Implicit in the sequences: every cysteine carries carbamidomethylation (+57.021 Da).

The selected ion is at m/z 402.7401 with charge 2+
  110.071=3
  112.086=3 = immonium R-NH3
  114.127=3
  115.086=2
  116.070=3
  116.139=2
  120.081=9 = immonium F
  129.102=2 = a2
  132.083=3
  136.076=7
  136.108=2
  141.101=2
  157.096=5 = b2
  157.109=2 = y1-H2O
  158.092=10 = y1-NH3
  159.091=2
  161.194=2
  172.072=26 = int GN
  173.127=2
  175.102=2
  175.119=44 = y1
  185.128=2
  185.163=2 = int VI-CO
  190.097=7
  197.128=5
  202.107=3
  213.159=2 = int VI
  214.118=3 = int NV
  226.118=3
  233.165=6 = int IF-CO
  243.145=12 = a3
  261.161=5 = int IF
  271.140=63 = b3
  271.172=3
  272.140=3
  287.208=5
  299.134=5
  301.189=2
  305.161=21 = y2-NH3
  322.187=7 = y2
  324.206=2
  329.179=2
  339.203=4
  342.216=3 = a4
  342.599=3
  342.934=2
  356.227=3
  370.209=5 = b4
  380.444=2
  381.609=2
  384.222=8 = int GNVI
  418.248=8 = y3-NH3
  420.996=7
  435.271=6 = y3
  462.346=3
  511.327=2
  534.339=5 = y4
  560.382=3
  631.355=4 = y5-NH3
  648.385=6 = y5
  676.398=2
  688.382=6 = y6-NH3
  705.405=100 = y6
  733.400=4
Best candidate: (me2)-AGNVIFR
Estimated confidence: high
Modified residues: dimethylation on the N-terminus | Calculated mass: 803.4654 Da | Mass error: +0.3 ppm | Matched intensity: 77% | Cleavages seen: 6 of 6 | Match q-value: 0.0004 | From protein: Succinyl-CoA:3-ketoacid coenzyme A transferase 1, mitochondrial (Oxct1, Q9D0K2) | Protein positions: 218-224 | Species: Mus musculus | Precursor neutral mass: 803.466 Da

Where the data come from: In terms of species, the sample is from Mus musculus. Conditions of this sample: strain: C57BL/6; material: primary cortical neurons (embryonic, 7 days in vitro); medium: neurobasal medium with B27; extract: N-terminal peptide enrichment (TAILS); fraction: fraction 2. Proteolysis: trypsin. Peptides were fragmented with HCD and the spectra were recorded on LTQ Orbitrap.